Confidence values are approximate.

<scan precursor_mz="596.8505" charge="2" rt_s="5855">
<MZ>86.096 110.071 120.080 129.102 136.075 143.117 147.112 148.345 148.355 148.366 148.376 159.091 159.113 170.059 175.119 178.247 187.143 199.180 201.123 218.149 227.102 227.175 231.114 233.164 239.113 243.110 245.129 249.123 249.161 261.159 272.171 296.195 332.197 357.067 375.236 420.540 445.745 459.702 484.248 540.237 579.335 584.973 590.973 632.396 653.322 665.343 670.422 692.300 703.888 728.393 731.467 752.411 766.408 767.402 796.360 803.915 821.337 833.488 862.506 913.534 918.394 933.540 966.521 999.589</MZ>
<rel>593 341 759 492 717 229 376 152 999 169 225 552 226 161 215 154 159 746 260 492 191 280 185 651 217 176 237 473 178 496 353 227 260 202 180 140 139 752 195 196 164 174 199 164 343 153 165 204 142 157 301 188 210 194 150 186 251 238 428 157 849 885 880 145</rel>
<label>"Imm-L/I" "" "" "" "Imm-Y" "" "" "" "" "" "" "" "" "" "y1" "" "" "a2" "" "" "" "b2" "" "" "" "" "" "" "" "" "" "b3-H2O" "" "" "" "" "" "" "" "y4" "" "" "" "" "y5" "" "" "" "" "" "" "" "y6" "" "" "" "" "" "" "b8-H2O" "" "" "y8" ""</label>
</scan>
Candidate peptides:
1. IISLIIDYSR: 0.99
Molecular formula: C55H93N13O16
Monoisotopic mass: 1191.6863 Da
Bond coverage: 5 of 9
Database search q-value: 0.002
Residues whose order the peaks leave open: S3-L4, D7-S9

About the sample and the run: Experimental condition: organism: Saccharomyces cerevisiae. Enzymatic digestion was performed using trypsin. The method of fragmentation was HCD.